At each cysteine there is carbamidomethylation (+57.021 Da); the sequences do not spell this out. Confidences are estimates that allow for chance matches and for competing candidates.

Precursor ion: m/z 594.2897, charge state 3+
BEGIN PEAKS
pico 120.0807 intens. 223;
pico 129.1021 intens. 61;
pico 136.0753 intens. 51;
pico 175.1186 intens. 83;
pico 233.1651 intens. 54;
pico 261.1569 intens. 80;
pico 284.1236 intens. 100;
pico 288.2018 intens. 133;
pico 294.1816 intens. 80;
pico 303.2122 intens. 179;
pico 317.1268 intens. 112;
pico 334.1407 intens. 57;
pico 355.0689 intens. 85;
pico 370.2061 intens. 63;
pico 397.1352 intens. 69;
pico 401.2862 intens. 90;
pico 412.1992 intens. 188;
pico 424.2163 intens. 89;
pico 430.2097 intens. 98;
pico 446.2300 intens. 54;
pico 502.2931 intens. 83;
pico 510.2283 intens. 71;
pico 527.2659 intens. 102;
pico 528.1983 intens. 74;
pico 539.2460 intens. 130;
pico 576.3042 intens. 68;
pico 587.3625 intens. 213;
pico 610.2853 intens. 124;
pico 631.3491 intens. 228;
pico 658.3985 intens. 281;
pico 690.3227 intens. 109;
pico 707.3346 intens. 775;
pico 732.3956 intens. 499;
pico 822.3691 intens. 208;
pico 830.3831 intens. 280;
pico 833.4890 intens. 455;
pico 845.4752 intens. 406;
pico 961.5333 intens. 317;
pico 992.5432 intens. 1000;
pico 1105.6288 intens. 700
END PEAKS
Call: QGMLPLTFADPADYNK, probability 99%
Elemental formula: C80H121N19O25S
Error: -1.6 ppm
Matched intensity: 32%
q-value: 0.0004
Peak annotations: 707.3346 is y6, 120.0807 is imm(F), 822.3691 is y7, 412.1992 is b4-H2O, 539.2460 is y4, 610.2853 is y5, 317.1268 is b3, 690.3227 is y6-NH3, 527.2659 is b5, 284.1236 is internal-ADP, 430.2097 is b4, 424.2163 is y3, 261.1569 is y2, 510.2283 is b5-NH3, 129.1021 is y1-H2O, 334.1407 is internal-FAD, 136.0753 is imm(Y)

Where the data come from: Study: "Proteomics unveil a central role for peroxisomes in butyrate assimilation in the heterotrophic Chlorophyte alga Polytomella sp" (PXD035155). Derived from Polytomella sp. SAG 198.80. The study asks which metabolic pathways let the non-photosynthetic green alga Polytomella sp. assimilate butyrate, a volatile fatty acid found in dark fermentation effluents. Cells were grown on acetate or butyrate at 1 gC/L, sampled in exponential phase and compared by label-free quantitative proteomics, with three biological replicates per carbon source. Experimental condition: strain: SAG 198.80; material: cells; medium: HBP medium with butyrate (1 gC/L); time: exponential growth phase. The proteins had been digested by trypsin. What were the spectra measured on? Q Exactive HF.